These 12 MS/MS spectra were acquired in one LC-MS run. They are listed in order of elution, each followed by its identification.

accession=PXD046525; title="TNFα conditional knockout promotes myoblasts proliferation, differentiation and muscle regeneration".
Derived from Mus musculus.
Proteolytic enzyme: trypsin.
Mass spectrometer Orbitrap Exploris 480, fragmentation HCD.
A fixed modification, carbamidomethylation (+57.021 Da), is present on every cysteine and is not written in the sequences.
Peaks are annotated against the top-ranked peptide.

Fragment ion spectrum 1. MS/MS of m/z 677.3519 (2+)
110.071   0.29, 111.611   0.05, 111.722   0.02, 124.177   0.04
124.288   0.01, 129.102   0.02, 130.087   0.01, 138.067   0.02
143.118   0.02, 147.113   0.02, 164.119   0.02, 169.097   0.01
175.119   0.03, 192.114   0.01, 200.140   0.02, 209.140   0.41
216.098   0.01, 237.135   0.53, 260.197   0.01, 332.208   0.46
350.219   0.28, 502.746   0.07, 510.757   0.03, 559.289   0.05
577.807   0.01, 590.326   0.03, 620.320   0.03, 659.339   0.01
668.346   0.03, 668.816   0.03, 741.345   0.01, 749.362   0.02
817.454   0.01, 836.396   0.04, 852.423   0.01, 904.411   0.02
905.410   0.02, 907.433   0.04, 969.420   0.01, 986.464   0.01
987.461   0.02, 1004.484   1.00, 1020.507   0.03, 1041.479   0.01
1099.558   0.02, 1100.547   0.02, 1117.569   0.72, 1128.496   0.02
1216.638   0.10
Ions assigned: 1004.484 (y9+), 1117.569 (y10+), 237.135 (b2+), 332.208 (b3-H2O+), 209.140 (a2+), 110.071 (Imm-H), 350.219 (b3+), 1216.638 (y11+), 502.746 (y9++), 559.289 (y10++), 907.433 (y8+), 836.396 (y7+), 175.119 (y1+), 668.346 (p-H2O++), 620.320 (y5+), 1100.547 (y10-NH3+), 749.362 (y6+), 1099.558 (y10-H2O+), 987.461 (y9-NH3+), 169.097 (PA internal)
Matches:
#1 HVLPASETACLR, 99%
Cleavages seen: 8 of 11; Protein's organism: Mus musculus

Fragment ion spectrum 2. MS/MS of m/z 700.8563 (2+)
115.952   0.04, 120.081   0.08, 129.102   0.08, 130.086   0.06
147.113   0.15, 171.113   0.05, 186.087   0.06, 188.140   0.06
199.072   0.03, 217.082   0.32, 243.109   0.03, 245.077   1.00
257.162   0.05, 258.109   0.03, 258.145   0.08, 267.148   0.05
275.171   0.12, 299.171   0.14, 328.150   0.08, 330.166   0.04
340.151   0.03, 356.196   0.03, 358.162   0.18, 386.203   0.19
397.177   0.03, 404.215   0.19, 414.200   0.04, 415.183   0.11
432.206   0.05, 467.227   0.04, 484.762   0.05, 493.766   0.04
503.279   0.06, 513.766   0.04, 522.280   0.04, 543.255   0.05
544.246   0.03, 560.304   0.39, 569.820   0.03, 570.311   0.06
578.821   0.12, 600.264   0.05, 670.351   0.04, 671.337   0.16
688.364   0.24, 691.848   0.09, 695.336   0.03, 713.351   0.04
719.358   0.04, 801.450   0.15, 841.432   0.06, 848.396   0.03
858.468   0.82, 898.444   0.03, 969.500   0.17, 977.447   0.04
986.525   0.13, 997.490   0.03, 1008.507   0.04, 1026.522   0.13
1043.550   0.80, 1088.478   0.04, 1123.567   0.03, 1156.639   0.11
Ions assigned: 245.077 (b2+), 858.468 (y8+), 1043.550 (y10+), 560.304 (y5+), 217.082 (a2+), 688.364 (y6+), 386.203 (y3-H2O+), 404.215 (y3+), 358.162 (b3+), 969.500 (y9-NH3+), 671.337 (y6-NH3+), 801.450 (y7+), 147.113 (y1+), 299.171 (LGQ internal), 1026.522 (y10-NH3+), 986.525 (y9+), 578.821 (y11++), 275.171 (y2+), 1156.639 (y11+), 415.183 (b4+), 691.848 (p-H2O++), 129.102 (y1-H2O+), 258.145 (y2-NH3+), 503.279 (y4+), 570.311 (y11-NH3++), 186.087 (GQ internal), 130.086 (y1-NH3+), 257.162 (y2-H2O+), 484.762 (y9-H2O++), 171.113 (LG internal), 600.264 (b6+), 670.351 (y6-H2O+), 414.200 (QGVE internal), 513.766 (y10-NH3++), 522.280 (y10++), 493.766 (y9++), 330.166 (a3+), 713.351 (b7+), 340.151 (b3-H2O+), 569.820 (y11-H2O++), 695.336 (b7-H2O+), 397.177 (b4-H2O+), 356.196 (LGQG internal), 997.490 (b10+), 258.109 (EQ internal), 243.109 (GQG internal)
Matches:
#1 DELGQGLQGVEQK, 99%
Cleavages seen: 11 of 12; Protein's organism: Mus musculus

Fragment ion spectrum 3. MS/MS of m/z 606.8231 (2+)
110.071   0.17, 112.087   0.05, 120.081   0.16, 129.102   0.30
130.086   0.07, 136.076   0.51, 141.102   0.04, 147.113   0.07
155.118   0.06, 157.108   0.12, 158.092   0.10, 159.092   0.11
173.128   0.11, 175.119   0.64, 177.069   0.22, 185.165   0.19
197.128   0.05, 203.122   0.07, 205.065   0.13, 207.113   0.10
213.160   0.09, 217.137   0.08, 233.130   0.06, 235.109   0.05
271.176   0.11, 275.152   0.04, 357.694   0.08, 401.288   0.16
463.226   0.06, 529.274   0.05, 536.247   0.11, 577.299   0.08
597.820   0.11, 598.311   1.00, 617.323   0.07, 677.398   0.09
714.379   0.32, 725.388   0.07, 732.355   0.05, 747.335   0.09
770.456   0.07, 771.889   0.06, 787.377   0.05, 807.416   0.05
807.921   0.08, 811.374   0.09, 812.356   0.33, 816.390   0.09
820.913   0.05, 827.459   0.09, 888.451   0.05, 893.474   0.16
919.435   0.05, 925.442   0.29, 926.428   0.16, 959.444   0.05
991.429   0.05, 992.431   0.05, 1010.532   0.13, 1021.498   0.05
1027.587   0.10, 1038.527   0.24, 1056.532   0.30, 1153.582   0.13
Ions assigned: 598.311 (p-NH3++), 175.119 (y1+), 136.076 (Imm-Y), 812.356 (b6+), 1056.532 (y8+), 925.442 (b7+), 1038.527 (b8+), 893.474 (y7+), 401.288 (y3+), 120.081 (Imm-F), 1010.532 (a8+), 157.108 (y1-H2O+), 597.820 (p-H2O++), 271.176 (y2-NH3+), 536.247 (b4+), 158.092 (y1-NH3+), 677.398 (y5+), 463.226 (b7++), 112.087 (Imm-R-NH3), 1021.498 (b8-NH3+)
Matches:
#1 RYSEFELLR, 99%
Cleavages seen: 6 of 8

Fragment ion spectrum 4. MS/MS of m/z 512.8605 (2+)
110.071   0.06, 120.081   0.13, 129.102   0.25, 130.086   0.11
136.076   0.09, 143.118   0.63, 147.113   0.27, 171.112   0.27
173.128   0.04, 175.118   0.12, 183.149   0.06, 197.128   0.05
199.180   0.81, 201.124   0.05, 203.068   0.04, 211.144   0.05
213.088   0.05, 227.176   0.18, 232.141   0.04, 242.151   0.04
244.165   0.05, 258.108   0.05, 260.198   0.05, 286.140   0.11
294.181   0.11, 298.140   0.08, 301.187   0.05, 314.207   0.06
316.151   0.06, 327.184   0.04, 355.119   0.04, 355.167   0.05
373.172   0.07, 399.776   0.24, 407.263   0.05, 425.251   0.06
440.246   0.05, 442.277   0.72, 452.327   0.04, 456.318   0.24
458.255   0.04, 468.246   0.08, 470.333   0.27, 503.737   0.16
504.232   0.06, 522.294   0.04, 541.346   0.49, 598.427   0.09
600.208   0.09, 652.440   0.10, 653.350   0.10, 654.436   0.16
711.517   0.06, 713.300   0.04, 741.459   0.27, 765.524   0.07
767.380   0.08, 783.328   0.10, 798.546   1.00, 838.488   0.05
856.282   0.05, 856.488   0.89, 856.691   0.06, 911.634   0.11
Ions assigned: 798.546 (y7+), 199.180 (a2+), 147.113 (y1+), 470.333 (y4+), 129.102 (y1-H2O+), 456.318 (y8++), 399.776 (y7++), 227.176 (b2+), 130.086 (y1-NH3+), 911.634 (y8+), 652.440 (b6+), 598.427 (y5+), 765.524 (b7+), 711.517 (y6+), 314.207 (b3+), 260.198 (y2+), 452.327 (y4-H2O+)
Matches:
#1 IISLKPIIK, 99%
Cleavages seen: 8 of 8; Protein's organism: Mus musculus
Further peaks fit a co-eluting peptide: AVDSLVPIGR, charge 2, m/z 513.80; its peaks: 171.112 (b2+), 175.118 (y1+), 232.141 (y2+), 286.140 (b3+), 373.172 (b4+), 442.277 (y4+), 541.346 (y5+), 741.459 (y7+), 856.488 (y8+)

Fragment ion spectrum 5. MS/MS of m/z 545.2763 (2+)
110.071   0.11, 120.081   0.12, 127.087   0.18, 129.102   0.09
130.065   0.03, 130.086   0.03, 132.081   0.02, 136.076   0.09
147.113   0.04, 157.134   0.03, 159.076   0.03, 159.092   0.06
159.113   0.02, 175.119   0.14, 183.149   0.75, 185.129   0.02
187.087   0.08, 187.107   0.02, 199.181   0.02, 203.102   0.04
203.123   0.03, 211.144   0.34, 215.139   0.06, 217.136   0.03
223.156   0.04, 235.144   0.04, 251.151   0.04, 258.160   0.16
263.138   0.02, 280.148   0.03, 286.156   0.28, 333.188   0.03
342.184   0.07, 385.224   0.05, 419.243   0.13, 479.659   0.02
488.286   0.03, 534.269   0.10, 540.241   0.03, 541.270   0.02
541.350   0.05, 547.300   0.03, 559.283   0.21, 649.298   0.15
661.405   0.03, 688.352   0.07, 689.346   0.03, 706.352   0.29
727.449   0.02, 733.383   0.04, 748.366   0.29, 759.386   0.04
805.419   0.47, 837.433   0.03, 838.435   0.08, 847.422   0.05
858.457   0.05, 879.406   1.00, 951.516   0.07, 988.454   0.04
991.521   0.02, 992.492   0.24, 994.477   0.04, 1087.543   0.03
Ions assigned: 879.406 (y7+), 183.149 (a2+), 211.144 (b2+), 748.366 (y6+), 992.492 (y8+), 649.298 (y5+), 175.119 (y1+), 419.243 (y3+), 534.269 (y4+), 342.184 (b3+)
Matches:
#1 PIMVDDIMR, 99%
Cleavages seen: 7 of 8

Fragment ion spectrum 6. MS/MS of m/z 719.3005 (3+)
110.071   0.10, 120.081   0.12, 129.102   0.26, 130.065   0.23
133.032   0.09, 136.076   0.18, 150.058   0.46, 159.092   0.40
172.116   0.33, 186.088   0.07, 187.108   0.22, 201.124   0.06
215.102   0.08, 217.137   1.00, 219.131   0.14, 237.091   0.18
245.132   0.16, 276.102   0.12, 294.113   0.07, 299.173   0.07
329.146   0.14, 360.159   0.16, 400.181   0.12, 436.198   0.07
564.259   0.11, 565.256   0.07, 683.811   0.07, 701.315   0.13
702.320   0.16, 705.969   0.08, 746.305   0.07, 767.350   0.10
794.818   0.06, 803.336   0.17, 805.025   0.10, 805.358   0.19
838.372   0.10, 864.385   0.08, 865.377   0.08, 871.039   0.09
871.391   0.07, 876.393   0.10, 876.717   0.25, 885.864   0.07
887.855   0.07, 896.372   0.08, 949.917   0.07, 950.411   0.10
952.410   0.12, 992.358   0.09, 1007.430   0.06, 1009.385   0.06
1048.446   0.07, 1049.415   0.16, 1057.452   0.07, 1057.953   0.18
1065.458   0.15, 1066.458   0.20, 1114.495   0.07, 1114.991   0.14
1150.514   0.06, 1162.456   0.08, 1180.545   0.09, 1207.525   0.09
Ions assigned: 150.058 (y1+), 159.092 (Imm-W), 237.091 (y2+), 803.336 (b13++), 276.102 (y3-H2O+), 992.358 (b8+), 896.372 (b14++), 294.113 (y3+), 887.855 (b14-NH3++), 746.305 (b12++), 794.818 (b13-NH3++)
Matches:
#1 KEEEDDDMKELENWAGSM, 90%
Cleavages seen: 7 of 17; Protein's organism: Mus musculus
Further peaks fit a co-eluting peptide: MIDVNALTDKECDWLNSYHQTCR, charge 4, m/z 718.07; its peaks: 245.132 (b2+), 360.159 (b3+), 436.198 (y3+), 564.259 (y4+), 701.315 (y5+), 864.385 (y6+), 1065.458 (y8+)

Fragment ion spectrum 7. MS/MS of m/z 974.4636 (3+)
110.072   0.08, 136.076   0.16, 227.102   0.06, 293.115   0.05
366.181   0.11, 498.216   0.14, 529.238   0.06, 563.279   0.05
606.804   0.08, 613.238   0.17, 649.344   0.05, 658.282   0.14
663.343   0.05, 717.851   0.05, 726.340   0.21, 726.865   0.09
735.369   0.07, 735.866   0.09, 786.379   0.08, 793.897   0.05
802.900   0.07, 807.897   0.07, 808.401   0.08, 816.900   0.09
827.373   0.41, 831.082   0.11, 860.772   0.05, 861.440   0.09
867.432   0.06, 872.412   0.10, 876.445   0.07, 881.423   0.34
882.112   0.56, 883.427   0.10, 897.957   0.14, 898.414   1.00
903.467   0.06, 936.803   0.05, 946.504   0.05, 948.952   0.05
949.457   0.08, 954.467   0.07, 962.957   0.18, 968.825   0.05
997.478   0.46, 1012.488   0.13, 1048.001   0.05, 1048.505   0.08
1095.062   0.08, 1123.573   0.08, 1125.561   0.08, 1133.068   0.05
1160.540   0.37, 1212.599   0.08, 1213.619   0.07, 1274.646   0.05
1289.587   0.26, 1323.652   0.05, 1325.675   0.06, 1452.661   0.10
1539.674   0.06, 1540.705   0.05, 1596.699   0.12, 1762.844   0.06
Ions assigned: 898.414 (y7+), 997.478 (y8+), 827.373 (y6+), 1160.540 (y9+), 881.423 (b15++), 1289.587 (y10+), 962.957 (b16++), 613.238 (y4+), 136.076 (Imm-Y), 658.282 (b5+), 498.216 (y3+), 1012.488 (b8+), 1596.699 (y13+), 366.181 (b3+), 1452.661 (y11+), 872.412 (b15-H2O++), 883.427 (b7+), 816.900 (b14++), 735.866 (b13++ 13C), 726.865 (b13-NH3++), 808.401 (b14-NH3++), 110.072 (Imm-H), 1048.505 (b18++ 13C), 1212.599 (b10+), 786.379 (b6+), 1125.561 (b9+), 606.804 (b10++), 735.369 (b13++), 807.897 (b14-H2O++), 529.238 (b4+), 1539.674 (y12+), 227.102 (PE internal), 1325.675 (b11+), 293.115 (YE internal), 563.279 (b9++), 1048.001 (b18++), 663.343 (b11++)
Matches:
#1 LDHYEKPELSLGSYEYVATLDYCR, 99%
Cleavages seen: 18 of 23; Protein's organism: Mus musculus

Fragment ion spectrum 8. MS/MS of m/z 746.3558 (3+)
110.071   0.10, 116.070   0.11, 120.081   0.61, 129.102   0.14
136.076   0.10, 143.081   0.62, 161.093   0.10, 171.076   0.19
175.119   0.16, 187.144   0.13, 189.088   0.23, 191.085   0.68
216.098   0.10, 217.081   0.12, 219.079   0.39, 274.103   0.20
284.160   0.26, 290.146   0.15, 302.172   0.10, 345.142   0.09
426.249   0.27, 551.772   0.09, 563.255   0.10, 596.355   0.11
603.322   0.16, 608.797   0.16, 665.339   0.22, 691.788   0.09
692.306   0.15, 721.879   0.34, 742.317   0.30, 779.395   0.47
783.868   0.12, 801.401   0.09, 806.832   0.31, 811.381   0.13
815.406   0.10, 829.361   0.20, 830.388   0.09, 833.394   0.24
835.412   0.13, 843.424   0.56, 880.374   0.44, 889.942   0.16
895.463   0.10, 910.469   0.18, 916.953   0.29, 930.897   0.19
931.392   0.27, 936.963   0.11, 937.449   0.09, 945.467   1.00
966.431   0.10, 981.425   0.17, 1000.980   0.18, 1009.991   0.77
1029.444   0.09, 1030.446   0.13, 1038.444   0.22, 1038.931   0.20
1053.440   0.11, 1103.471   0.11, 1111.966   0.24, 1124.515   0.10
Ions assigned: 945.467 (y16++), 1009.991 (y17++), 191.085 (a2+), 120.081 (Imm-F), 843.424 (y14++), 779.395 (y13++), 219.079 (b2+), 721.879 (y12++), 916.953 (y15++), 665.339 (y11++), 1000.980 (y17-H2O++), 603.322 (y5+), 608.797 (y10++), 175.119 (y1+), 936.963 (y16-NH3++), 815.406 (y7+), 216.098 (QS internal), 551.772 (y9++)
Matches:
#1 SMEGFQDLLNMRPDQSNVR, 99%
Cleavages seen: 12 of 18

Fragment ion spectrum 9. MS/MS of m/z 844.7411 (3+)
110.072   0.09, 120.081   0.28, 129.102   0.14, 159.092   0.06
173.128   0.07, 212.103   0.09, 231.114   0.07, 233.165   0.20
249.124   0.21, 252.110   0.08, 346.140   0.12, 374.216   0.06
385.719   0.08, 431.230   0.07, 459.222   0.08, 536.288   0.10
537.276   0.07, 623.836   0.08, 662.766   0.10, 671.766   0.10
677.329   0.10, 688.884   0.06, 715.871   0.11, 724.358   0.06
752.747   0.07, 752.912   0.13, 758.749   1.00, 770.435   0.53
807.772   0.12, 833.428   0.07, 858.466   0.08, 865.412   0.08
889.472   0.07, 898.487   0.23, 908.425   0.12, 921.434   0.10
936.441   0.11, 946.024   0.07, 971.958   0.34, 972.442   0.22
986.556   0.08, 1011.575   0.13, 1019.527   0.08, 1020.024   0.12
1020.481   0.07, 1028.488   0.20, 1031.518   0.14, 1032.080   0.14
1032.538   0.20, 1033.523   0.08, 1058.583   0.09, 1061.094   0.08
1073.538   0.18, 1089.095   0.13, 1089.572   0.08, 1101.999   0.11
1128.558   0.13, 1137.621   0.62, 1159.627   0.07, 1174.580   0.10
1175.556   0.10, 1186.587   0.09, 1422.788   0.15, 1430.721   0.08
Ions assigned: 971.958 (b16++), 120.081 (Imm-F), 249.124 (a2+), 1028.488 (y17++), 1073.538 (y9+), 129.102 (y1-H2O+), 1128.558 (y19++), 346.140 (b3-H2O+), 1174.580 (y10+), 921.434 (y15++), 110.072 (Imm-H), 459.222 (b4-H2O+), 537.276 (y9++), 1020.481 (b17-NH3++), 159.092 (Imm-W)
Matches:
#1 EFSLLTTNEHWTPCILNEAEK, 90%
Cleavages seen: 6 of 20; Protein's organism: Mus musculus

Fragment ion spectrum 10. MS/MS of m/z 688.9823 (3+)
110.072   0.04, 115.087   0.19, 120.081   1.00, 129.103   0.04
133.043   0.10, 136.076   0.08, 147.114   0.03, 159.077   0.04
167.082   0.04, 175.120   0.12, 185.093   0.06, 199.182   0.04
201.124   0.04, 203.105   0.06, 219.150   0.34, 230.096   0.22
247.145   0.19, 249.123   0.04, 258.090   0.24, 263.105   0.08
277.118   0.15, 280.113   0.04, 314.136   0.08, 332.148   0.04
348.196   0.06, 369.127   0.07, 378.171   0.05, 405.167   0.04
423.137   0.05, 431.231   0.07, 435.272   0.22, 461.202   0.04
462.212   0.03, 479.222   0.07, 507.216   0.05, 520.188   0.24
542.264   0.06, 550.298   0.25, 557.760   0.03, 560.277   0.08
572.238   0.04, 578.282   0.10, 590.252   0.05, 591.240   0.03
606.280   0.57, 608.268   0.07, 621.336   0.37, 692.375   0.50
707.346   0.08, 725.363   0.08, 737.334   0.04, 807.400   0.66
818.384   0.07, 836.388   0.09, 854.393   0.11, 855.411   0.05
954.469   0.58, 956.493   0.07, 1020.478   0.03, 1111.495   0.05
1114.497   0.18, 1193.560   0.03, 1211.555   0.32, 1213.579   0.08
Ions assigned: 120.081 (Imm-F), 807.400 (y7+), 954.469 (y8+), 606.280 (y10++), 692.375 (y6+), 621.336 (y5+), 219.150 (a2+), 1211.555 (y10+), 550.298 (y4+), 520.188 (PCFD internal), 258.090 (PC internal), 230.096 (PC-CO internal), 435.272 (y3+), 247.145 (b2+), 1114.497 (y9+), 277.118 (EF internal), 175.120 (y1+), 854.393 (b7+), 133.043 (Imm-C(cam)), 578.282 (b5+), 836.388 (b7-H2O+), 314.136 (TTE-H2O internal), 263.105 (FD internal), 707.346 (b6-H2O+), 560.277 (b5-H2O+), 431.231 (b4-H2O+), 348.196 (b3+), 185.093 (TT-H2O internal), 203.105 (TT internal), 423.137 (CFD internal), 201.124 (VT internal), 332.148 (TTE internal), 249.123 (EF-CO internal), 557.760 (y9++)
Matches:
#1 FVTTEFEPCFDAADFIR, 99%
Cleavages seen: 12 of 16; Protein's organism: Mus musculus

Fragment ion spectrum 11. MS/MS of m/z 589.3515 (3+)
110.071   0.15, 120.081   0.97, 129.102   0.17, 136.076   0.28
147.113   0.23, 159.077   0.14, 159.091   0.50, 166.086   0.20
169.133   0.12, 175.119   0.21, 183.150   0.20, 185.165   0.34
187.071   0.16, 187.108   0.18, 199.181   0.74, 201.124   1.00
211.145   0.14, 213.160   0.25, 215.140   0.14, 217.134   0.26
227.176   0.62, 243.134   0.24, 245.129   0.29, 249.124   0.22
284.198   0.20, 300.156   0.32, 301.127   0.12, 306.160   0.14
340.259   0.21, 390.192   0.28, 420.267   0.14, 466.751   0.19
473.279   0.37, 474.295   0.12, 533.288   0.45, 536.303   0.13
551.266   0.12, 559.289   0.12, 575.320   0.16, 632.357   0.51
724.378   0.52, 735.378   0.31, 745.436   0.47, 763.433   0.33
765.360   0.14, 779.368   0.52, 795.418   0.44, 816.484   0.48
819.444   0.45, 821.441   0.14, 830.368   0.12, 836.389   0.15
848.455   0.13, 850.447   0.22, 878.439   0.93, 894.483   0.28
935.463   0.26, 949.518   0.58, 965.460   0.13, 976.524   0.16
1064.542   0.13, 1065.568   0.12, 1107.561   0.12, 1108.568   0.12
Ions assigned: 199.181 (a2+), 227.176 (b2+), 632.357 (y5+), 816.484 (y7+), 745.436 (y6+), 533.288 (y4+), 175.119 (y1+), 340.259 (b3+), 284.198 (ALV internal), 306.160 (y2+)
Matches:
#1 LIILASGGPQALVNIMR, 99%
Cleavages seen: 8 of 16; Protein's organism: Mus musculus

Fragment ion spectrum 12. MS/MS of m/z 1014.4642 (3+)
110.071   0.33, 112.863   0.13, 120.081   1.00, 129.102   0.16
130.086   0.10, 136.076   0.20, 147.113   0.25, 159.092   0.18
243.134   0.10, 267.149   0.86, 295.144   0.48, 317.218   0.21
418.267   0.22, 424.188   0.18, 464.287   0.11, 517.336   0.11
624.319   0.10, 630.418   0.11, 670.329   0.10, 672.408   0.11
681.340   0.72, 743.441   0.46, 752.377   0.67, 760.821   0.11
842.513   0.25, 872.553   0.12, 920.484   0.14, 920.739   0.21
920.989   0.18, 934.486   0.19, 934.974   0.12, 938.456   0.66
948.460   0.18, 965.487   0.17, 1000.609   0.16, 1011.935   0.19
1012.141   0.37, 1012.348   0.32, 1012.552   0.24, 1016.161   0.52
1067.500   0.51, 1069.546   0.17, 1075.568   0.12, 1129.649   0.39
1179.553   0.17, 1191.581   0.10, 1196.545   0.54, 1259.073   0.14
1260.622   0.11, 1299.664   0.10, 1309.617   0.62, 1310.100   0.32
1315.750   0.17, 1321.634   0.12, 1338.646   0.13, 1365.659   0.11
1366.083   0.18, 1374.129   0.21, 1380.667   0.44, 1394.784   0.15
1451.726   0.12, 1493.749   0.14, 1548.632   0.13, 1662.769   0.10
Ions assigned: 120.081 (Imm-F), 267.149 (a2+), 681.340 (y6+), 752.377 (y7+), 938.456 (y8+), 1309.617 (y11+), 1196.545 (y10+), 1067.500 (y9+), 295.144 (b2+), 1380.667 (y12+), 147.113 (y1+), 1374.129 (y23++), 317.218 (y3+), 136.076 (Imm-Y), 424.188 (b3+), 159.092 (Imm-W), 129.102 (y1-H2O+), 1493.749 (y13+), 1259.073 (y21++), 1548.632 (b12+), 464.287 (y4+), 624.319 (y5+), 243.134 (LE internal), 130.086 (y1-NH3+)
Matches:
#1 FFETCDLDNDKYIALEEWAGCFGIK, 99%
Cleavages seen: 15 of 24; Protein's organism: Mus musculus
Further peaks fit a co-eluting peptide: QFAPIHAEAPEFIEM[Oxidation]SVEQEILVTGIK, charge 3, m/z 1014.86; its peaks: 418.267 (y4+), 517.336 (y5+), 630.418 (y6+), 965.487 (b9+), 1000.609 (y9+), 1129.649 (y10+), 1191.581 (b11+), 1315.750 (y12+), 1338.646 (b12+), 1451.726 (b13+)